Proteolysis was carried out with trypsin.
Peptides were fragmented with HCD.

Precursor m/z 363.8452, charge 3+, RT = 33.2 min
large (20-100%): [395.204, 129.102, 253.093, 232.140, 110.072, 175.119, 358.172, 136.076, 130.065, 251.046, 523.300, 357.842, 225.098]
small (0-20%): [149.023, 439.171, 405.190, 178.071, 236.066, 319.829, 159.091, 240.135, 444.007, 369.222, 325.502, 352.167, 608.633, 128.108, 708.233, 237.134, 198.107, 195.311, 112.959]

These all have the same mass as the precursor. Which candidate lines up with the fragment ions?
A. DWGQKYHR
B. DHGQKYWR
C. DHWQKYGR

(C)
Matched b and y ions stand at 1 for A, 2 for B and 7 for C.

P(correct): 99%
Peaks accounted for: 395.20 [y3], 253.09 [b2], 232.14 [y2], 110.07 [Imm-H], 175.12 [y1], 358.17 [precursor-17(3+)], 136.08 [Imm-Y], 523.30 [y4], 357.84 [precursor-18(3+)], 225.10 [a2], 439.17 [b3], 159.09 [Imm-W], 325.50 [y7(3+)], 198.11 [y3(2+)]